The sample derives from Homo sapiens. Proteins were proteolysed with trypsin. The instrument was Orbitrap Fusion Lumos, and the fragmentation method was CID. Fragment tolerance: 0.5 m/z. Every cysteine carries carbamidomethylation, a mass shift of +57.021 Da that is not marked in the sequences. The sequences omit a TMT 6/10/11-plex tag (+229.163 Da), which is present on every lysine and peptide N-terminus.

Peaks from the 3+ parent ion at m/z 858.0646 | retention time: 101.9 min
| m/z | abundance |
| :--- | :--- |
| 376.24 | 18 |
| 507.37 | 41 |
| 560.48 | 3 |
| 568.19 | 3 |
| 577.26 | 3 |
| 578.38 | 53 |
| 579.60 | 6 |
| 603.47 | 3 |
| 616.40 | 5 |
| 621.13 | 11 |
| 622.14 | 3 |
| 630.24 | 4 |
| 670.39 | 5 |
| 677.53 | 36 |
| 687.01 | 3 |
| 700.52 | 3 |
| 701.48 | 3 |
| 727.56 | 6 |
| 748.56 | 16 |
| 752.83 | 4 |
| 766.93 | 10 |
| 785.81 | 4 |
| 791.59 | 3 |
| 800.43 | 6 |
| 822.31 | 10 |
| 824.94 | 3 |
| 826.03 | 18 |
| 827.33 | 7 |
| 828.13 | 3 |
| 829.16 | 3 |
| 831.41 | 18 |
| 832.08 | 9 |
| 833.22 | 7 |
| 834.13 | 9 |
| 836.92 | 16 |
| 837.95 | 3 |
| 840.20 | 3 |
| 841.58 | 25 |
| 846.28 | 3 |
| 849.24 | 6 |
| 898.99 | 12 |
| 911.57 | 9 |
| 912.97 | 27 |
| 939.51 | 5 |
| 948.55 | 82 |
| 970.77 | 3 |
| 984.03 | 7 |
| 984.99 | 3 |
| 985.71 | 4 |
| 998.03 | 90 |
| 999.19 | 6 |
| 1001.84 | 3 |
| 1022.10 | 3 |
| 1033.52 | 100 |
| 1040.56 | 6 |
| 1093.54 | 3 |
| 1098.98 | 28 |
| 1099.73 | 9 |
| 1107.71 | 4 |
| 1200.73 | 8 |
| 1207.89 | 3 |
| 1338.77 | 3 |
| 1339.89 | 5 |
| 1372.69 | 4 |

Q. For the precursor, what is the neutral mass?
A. From (m/z − 1.00728) × 3 we get 2571.172 Da.

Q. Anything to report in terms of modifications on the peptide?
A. No, there is none to report.

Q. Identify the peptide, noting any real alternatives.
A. EHCEDEETLCEYAVAMK
Estimated confidence: 0.99

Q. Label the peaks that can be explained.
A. y_1 (376.24) | y_2 (507.37) | y_3-18 (560.48) | y_3 (578.38) | b_8(2+) (630.24) | y_4 (677.53) | b_9(2+) (687.01) | y_5 (748.56) | b_10(2+) (766.93) | b_11-18(2+) (822.31) | b_11(2+) (831.41) | y_12(2+) (836.92) | y_6 (911.57) | b_12(2+) (912.97) | b_13(2+) (948.55) | b_14(2+) (998.03) | b_15(2+) (1033.52) | y_7 (1040.56) | y_16(2+) (1107.71) | y_8 (1200.73) | b_9 (1372.69)

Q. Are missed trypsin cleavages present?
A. None.